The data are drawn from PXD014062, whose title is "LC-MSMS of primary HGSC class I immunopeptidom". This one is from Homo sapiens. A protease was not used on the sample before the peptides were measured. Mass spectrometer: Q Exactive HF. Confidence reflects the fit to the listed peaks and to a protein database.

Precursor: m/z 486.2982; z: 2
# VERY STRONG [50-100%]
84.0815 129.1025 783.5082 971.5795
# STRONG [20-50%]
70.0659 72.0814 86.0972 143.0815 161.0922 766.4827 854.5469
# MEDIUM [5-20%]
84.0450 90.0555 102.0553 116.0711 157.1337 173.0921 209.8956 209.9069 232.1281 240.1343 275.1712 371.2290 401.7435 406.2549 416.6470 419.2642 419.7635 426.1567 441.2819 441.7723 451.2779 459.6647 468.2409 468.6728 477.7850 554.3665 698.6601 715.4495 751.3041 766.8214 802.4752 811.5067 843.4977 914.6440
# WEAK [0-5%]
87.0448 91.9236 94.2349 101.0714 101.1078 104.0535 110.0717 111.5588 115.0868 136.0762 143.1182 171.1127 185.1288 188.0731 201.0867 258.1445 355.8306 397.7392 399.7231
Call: KELKQLAAA [0.99]
Modified residues: none
Molecular formula: C43H78N12O13
Calculated mass: 970.5811 Da
Mass error: +0.7 ppm
Share of listed intensity explained: 41%
Bond coverage: 6 of 8
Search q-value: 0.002
Protein match: Spectrin alpha chain, non-erythrocytic 1 (SPTAN1, Q13813)
Protein's organism: Homo sapiens
Precursor neutral mass: 970.582 Da
Residues the ladder does not order: K4-L6
Peak identities: 84.0450: imm(E-H2O), 84.0815: imm(K-NH3), 86.0972: imm(L/I), 90.0555: y1, 101.0714: imm(Q), 101.1078: a1, 102.0553: imm(E), 143.0815: y2-H2O, 161.0922: y2, 232.1281: y3, 240.1343: b2-H2O, 258.1445: b2, 371.2290: b3, 397.7392: b7-NH3++, 406.2549: b7++, 441.7723: b8++, 477.7850: precursor-NH3++, 783.5082: a7, 811.5067: b7, 843.4977: y8